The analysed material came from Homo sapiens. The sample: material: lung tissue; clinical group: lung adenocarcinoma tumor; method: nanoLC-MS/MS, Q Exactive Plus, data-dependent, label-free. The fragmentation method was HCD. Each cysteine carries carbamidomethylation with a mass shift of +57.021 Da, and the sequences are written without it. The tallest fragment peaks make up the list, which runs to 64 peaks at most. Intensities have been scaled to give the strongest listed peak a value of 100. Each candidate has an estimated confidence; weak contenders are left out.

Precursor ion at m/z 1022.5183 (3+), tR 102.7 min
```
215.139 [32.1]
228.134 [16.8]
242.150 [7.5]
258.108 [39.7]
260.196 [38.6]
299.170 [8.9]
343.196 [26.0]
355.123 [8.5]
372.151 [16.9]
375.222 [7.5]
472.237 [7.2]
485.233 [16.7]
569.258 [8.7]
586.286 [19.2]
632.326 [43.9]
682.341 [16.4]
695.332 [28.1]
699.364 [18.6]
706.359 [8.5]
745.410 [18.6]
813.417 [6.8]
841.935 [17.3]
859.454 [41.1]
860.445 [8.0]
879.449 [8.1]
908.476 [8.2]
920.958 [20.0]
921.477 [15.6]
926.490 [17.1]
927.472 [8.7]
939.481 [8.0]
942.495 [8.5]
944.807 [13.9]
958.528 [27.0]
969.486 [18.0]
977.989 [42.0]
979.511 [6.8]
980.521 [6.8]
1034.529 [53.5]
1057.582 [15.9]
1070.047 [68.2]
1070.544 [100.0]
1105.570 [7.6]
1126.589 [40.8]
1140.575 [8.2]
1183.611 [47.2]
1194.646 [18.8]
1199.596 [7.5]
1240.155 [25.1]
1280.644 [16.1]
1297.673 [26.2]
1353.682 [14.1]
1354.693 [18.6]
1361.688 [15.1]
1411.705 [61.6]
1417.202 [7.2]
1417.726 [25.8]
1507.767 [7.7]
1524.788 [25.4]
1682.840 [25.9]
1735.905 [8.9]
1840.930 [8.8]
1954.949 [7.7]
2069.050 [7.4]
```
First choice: TIQENLNLALNSASAIGCHVVNIGAEDLK as its M+1 isotope (prob. 0.90)
Formula: C130H218N38O45S; Calculated monoisotopic mass: 3063.5659 Da; Share of listed intensity explained: 84%; Cleavages seen: 22 of 28; From protein: Plastin-2 (LCP1, P13796); Protein positions: 189-217; Neutral mass: 3064.533 Da (M+1 peak); Stretches of unproven order: T1-I2, S12-A13, S14-A15, G24-E26, L28-K29
Peak labels: 260.196 y(2), 375.222 y(3), 632.326 y(6), 745.410 y(7), 859.454 y(8), 958.528 y(9), 1057.582 y(10), 1194.646 y(11), 1354.693 y(12), 1411.705 y(13), 706.359 y(13)^2, 1524.788 y(14), 1682.840 y(16), 841.935 y(16)^2, 1840.930 y(18), 920.958 y(18)^2, 1954.949 y(19), 977.989 y(19)^2, 1034.529 y(20)^2, 1070.047 y(21)^2, 1126.589 y(22)^2, 1183.611 y(23)^2, 1240.155 y(24)^2, 1361.688 y(26)^2, 215.139 b(2), 343.196 b(3), 472.237 b(4), 586.286 b(5), 699.364 b(6), 813.417 b(7), 926.490 b(8), 1507.767 y(14)-NH3, 1735.905 y(17)-H2O, 969.486 y(19)-NH3^2, 1417.202 y(27)-NH3^2, 569.258 b(5)-NH3, 682.341 b(6)-NH3, 908.476 b(8)-H2O, 979.511 b(9)-H2O, 980.521 b(9)-NH3, 228.134 int NL, 242.150 int IQ, 258.108 int QE, 299.170 int NLA, 372.151 int QEN, 485.233 int IQEN, 1070.544 y(21)^2 M+1